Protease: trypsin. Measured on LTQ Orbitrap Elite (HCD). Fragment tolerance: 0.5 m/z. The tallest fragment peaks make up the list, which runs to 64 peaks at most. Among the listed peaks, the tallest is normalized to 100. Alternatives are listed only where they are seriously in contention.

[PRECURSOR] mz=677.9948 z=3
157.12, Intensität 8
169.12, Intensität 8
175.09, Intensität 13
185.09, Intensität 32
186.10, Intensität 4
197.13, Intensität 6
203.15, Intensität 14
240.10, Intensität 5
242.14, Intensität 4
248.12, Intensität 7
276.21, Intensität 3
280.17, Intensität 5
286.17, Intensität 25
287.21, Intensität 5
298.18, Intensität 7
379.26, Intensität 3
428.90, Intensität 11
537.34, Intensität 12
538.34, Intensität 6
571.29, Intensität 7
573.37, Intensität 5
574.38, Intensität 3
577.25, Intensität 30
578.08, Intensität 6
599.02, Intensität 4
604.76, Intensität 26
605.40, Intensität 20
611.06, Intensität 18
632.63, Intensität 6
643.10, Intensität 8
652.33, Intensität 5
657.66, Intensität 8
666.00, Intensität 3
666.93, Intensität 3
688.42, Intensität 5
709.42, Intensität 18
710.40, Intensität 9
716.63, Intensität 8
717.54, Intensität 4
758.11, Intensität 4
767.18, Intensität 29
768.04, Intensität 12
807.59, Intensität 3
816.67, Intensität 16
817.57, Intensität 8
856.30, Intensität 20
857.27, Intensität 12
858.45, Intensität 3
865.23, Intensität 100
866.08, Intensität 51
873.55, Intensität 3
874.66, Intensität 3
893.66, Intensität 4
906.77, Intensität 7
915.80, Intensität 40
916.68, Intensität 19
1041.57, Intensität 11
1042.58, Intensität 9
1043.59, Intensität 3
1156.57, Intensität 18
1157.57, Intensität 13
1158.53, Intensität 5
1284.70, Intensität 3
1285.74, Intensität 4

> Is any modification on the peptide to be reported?
No, none to report.

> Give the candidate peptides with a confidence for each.
TTTPVTFKDGGAFGDGTMTK, secure

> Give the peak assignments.
175.09	a2
185.09	b2-H2O
203.15	b2
248.12	y2
276.21	a3
286.17	b3-H2O
379.26	y3
428.90	y8++ or y13+++
537.34	y5
573.37	a6
577.25	y17+++
611.06	y18+++
643.10	y13++
652.33	y6
709.42	y7
710.40	y7 13C
716.63	y14++
767.18	y15++
807.59	y16-H2O++
816.67	y16++
856.30	y8 or y17-H2O++
865.23	y17++
915.80	y18++
1041.57	y11
1042.58	y11 13C
1156.57	y12
1157.57	y12 13C
1284.70	y13